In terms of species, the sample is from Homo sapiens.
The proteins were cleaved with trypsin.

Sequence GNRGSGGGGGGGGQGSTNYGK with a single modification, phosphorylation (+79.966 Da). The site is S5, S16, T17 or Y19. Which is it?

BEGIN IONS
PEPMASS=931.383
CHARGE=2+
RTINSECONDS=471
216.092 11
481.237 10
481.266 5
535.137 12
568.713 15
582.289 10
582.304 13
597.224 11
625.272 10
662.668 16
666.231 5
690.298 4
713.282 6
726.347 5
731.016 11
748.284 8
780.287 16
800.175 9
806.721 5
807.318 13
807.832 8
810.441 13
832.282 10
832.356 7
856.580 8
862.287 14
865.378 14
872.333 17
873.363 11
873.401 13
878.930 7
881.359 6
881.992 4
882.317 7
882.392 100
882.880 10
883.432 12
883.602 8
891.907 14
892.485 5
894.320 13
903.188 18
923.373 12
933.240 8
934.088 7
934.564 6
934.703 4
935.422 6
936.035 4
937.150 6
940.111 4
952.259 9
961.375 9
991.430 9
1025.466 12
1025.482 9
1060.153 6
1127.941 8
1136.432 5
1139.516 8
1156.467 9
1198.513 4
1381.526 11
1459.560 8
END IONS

The modification sits at S5, so the peptide is GNRGS[Phospho]GGGGGGGGQGSTNYGK. The ions b14^2 at 568.713, b9 at 780.287 and b11 at 894.320 fit S5 and not S16. The ions b14^2 at 568.713, b9 at 780.287 and b11 at 894.320 fit S5 and not T17. The signal assigned to b14^2 at 568.713, b9 at 780.287 and b11 at 894.320 is compatible with S5 and not with Y19.

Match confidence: very high
Identified fragments: 481.237 y4 | 568.713 b14^2 | 582.289 y5 | 597.224 b15^2 | 625.272 b8-H3PO4 | 666.231 b7 | 690.298 y17-H3PO4^2 | 726.347 y7 | 748.284 b18^2 | 780.287 b9 | 882.392 precursor-H3PO4^2 | 894.320 b11 | 1025.466 y11 | 1136.432 b14 | 1139.516 y13 | 1381.526 b17 | 1459.560 y17-H2O